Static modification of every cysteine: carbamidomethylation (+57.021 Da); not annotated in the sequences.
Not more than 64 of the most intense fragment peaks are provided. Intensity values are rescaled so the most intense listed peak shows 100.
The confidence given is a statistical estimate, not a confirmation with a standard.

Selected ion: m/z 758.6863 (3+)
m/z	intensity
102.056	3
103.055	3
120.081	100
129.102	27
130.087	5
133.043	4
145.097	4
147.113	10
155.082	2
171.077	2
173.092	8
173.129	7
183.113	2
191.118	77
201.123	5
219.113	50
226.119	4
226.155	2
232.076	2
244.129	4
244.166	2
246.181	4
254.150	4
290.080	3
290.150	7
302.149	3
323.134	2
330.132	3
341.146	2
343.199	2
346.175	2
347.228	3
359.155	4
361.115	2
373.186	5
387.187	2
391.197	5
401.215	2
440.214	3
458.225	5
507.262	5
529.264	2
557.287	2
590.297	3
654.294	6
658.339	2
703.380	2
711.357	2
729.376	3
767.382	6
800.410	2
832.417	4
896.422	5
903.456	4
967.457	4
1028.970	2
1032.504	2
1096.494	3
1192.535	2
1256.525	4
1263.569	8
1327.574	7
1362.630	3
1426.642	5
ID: AFATVDDKVACEAELM[+15.9949]CTVK
Chance of being right: 0.99
Other possibilities: none found
Monoisotopic mass: 2273.0378 Da
Intensity explained: 90%
Protein match: 3-hydroxyacyl-[acyl-carrier-protein] dehydratase FabZ (fabZ, Q0KA27)
Fragment matches: 147.113 -> y(1)+, 246.181 -> y(2)+, 347.228 -> y(3)+, 507.262 -> y(4)+, 654.294 -> y(5)+, 767.382 -> y(6)+, 896.422 -> y(7)+, 967.457 -> y(8)+, 1096.494 -> y(9)+, 1256.525 -> y(10)+, 1327.574 -> y(11)+, 1426.642 -> y(12)+, 219.113 -> b(2)+, 290.150 -> b(3)+, 391.197 -> b(4)+, 129.102 -> y(1)-H2O+, 130.087 -> y(1)-NH3+, 590.297 -> y(5)-CH4SO+, 703.380 -> y(6)-CH4SO+, 832.417 -> y(7)-CH4SO+, 903.456 -> y(8)-CH4SO+, 1032.504 -> y(9)-CH4SO+, 1192.535 -> y(10)-CH4SO+, 1263.569 -> y(11)-CH4SO+, 1362.630 -> y(12)-CH4SO+, 373.186 -> b(4)-H2O+, 191.118 -> a(2)+, 145.097 -> int(AT-CO), 155.082 -> int(AT-H2O), 173.092 -> int(AT), 173.129 -> int(TV-CO), 183.113 -> int(TV-H2O), 201.123 -> int(TV), 232.076 -> int(AC), 244.129 -> int(DK), 290.080 -> int(CE), 330.132 -> int(VDD), 343.199 -> int(DKV), 359.155 -> int(DDK), 361.115 -> int(ACE), 387.187 -> int(ATVD), 458.225 -> int(VDDK), 102.056 -> immonium E, 120.081 -> immonium F, 133.043 -> immonium C(cam)

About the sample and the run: Species of origin: Cupriavidus necator H16. Experimental condition: strain: Re2058/pCB113 (derived from H16); material: promoter pull-down eluate from crude protein extract; medium: mineral salts medium with canola oil and urea; treatment: promoter DNA pull-down. Proteins were proteolysed with trypsin. Instrument | Q Exactive HF. These are deconvoluted peaks, so an ion of higher charge, the precursor included, can appear at its 1+ m/z.